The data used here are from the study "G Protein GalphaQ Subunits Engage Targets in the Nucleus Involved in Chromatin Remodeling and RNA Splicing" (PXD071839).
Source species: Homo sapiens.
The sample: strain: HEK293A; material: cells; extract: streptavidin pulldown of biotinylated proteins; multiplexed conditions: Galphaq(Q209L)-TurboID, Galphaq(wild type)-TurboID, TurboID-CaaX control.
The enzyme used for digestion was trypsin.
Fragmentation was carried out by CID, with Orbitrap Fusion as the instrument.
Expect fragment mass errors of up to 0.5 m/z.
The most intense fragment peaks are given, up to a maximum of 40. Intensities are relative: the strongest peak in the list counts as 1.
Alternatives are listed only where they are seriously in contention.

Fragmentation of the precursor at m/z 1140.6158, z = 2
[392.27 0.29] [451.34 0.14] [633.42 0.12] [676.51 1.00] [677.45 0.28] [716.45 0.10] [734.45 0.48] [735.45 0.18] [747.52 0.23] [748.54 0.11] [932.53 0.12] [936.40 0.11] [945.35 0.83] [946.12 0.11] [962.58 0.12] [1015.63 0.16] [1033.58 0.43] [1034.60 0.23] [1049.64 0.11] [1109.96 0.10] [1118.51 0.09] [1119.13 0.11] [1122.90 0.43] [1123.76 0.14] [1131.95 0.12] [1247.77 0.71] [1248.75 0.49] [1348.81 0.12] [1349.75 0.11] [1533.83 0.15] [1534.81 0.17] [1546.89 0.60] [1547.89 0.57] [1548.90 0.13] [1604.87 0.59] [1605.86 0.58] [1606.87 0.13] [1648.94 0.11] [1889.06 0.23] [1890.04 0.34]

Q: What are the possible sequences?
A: (+304.21)-SPGSTPTTPTSSQAPQK(+304.21) (99%)

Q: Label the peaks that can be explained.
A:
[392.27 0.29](b1) [451.34 0.14](y1) [633.42 0.12](b4) [676.51 1.00](y3) [677.45 0.28](y3 isotope) [716.45 0.10](b5-H2O) [734.45 0.48](b5) [735.45 0.18](b5 isotope) [747.52 0.23](y4) [748.54 0.11](y4 isotope) [932.53 0.12](b7) [936.40 0.11](?) [945.35 0.83](y16²⁺) [946.12 0.11](?) [962.58 0.12](y6) [1015.63 0.16](b8-H2O) [1033.58 0.43](b8) [1034.60 0.23](b8 isotope) [1049.64 0.11](y7) [1109.96 0.10](?) [1118.51 0.09](?) [1119.13 0.11](?) [1122.90 0.43](?) [1123.76 0.14](?) [1131.95 0.12](precursor-H2O²⁺) [1247.77 0.71](y9) [1248.75 0.49](y9 isotope) [1348.81 0.12](y10) [1349.75 0.11](y10 isotope) [1533.83 0.15](b13) [1534.81 0.17](b13 isotope) [1546.89 0.60](y12) [1547.89 0.57](y12 isotope) [1548.90 0.13](?) [1604.87 0.59](b14) [1605.86 0.58](b14 isotope) [1606.87 0.13](?) [1648.94 0.11](?) [1889.06 0.23](y16) [1890.04 0.34](?)

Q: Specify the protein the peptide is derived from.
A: Nuclear pore complex protein Nup214 (NUP214, P35658), residues 430 to 446.

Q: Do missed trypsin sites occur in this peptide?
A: There are none.

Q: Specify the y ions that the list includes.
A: y1, y3, y4, y6, y7, y9, y10, y12 and y16.